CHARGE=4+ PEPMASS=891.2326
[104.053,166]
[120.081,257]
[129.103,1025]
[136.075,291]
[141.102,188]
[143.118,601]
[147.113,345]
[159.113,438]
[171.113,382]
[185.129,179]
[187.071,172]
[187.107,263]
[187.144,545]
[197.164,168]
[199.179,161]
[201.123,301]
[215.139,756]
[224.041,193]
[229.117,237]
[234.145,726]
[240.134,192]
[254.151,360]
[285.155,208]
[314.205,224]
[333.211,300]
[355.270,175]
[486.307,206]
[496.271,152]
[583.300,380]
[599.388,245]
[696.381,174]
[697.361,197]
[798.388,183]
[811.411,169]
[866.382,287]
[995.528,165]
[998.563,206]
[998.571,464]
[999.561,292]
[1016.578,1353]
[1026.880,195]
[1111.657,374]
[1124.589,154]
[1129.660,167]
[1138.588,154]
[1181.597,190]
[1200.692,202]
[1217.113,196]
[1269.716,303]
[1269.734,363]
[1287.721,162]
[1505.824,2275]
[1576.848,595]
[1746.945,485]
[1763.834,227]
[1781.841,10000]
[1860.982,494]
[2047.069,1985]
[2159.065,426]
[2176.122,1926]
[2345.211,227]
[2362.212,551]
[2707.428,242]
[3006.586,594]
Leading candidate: KLLMLTTGGTIASVEGENGLAPGVKADELLSYVSK
Conf.: 99%
PTMs: none | Chemical formula: C157H265N39O52S | Precursor mass error: +0.0 ppm | Cleavages seen: 21 of 34 | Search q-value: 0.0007 | Neutral mass: 3560.901 Da | Order not shown by the fragments: K1-L3, T6-T10, G19-L20, P22-K25, A26-L29
Fragment ions: y1 at 147.11 | y2 at 234.15 | y3 at 333.21 | y4 at 496.27 | y5 at 583.30 | y6 at 696.38 | y10 at 1124.59 | y14 at 1505.82 | y15 at 1576.85 | y17 at 1746.95 | y18 at 1860.98 | y19^2 at 995.53 | y20 at 2047.07 | y21 at 2176.12 | y23 at 2362.21 | y23^2 at 1181.60 | y24^2 at 1217.11 | b3 at 355.27 | b4 at 486.31 | b5 at 599.39 | b10 at 1016.58 | b11 at 1129.66 | b12 at 1200.69 | b13 at 1287.72 | y1-H2O at 129.10 | y21-NH3 at 2159.07 | y23-NH3 at 2345.21 | b10-H2O at 998.57 | b10-NH3 at 999.56 | b11-H2O at 1111.66 | b13-H2O at 1269.72 | int GL-CO at 143.12 | int SV-CO at 159.11 | int GL at 171.11 | int IA at 185.13 | int EG at 187.07 | int SV at 187.11 | int LT-CO at 187.14 | int LS at 201.12 | int LT at 215.14 | int VE at 229.12 | int PGV at 254.15 | int NGL at 285.16 | int LLS at 314.21 | immonium M at 104.05 | immonium Y at 136.08

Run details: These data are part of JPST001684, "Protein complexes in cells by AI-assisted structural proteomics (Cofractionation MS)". The biological source of the sample is Bacillus subtilis subsp. subtilis str. 168. Sample details: strain: 168. Proteins were digested with trypsin. Mass spectrometer: Q Exactive.